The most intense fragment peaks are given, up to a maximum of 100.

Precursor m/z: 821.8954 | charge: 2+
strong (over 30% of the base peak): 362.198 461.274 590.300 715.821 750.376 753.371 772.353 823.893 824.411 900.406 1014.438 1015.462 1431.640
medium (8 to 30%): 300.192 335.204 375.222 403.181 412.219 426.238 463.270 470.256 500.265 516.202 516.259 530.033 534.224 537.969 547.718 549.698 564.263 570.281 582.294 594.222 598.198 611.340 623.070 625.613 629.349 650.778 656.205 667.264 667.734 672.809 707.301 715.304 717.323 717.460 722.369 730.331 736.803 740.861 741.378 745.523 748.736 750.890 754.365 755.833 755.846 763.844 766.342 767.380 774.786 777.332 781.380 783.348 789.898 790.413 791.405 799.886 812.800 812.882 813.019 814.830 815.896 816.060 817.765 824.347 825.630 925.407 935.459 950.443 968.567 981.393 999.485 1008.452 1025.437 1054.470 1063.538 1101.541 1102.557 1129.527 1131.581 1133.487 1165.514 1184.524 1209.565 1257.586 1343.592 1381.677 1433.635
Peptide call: VLSSELNM[+15.9949]YEVQSK
Posterior probability: 0.99
Modified residues: oxidation on M8; Molecular formula: C70H115N17O26S; Error: -9.6 ppm; Observed mass: 1641.776 Da
Fragment ions:
b3+: 300.192
y3+: 362.198
y4+: 461.274
b5+: 516.259
y9++: 564.263
y5+: 590.300
b6-H2O+: 611.340
b6+: 629.349
y12-NH3++: 707.301
y12++: 715.821
y6+: 753.371
y13-NH3++: 763.844
y13++: 772.353
prec-CH4SO++: 789.898
prec-H2O++: 812.882
y7+: 900.406
y8-CH4SO+: 950.443
y8+: 1014.438
y9-CH4SO+: 1063.538
b10-NH3+: 1165.514
y11+: 1343.592

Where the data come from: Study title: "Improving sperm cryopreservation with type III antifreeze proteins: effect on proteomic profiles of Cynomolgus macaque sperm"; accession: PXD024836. Recorded for this sample: organism: Macaca fascicularis; material: sperm. Enzymatic digestion was performed using trypsin. The instrument used was timsTOF Pro.